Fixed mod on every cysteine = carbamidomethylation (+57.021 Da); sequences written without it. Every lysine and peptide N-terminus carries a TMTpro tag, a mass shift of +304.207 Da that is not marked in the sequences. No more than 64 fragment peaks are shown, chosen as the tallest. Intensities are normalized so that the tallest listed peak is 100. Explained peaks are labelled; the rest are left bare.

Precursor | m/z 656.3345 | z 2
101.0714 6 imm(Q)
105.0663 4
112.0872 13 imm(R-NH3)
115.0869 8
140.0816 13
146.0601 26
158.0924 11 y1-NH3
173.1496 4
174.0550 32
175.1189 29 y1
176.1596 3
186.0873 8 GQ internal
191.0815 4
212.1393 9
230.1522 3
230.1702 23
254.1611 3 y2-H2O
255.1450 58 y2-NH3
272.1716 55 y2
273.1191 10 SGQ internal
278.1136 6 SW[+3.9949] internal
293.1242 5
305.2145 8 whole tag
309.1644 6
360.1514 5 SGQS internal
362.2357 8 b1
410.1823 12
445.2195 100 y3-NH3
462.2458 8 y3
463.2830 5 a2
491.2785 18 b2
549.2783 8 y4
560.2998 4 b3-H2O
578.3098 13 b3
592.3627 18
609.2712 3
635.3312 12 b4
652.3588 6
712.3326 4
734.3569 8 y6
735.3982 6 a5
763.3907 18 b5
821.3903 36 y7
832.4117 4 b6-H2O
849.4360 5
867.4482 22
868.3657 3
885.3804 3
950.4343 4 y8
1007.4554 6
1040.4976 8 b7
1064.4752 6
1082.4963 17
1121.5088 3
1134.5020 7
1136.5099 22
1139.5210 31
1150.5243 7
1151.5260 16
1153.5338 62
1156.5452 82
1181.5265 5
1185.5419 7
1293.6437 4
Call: GESGQSW[+3.9949]PR 0.90
Mods: oxidation to kynurenine on W7 | Elemental formula: C49[13C]7H87N15[15N]2O19 | Matched intensity: 49% | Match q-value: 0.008 | Protein match: Prostaglandin E synthase 3 (PTGES3, Q15185) | Position in protein: 80-88 | Organism: Homo sapiens | Precursor neutral mass: 1310.654 Da

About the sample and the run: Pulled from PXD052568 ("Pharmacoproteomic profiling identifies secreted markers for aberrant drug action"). Sampled organism(s): Homo sapiens. Conditions of this sample: strain: HepaRG. The peptides result from digestion with trypsin.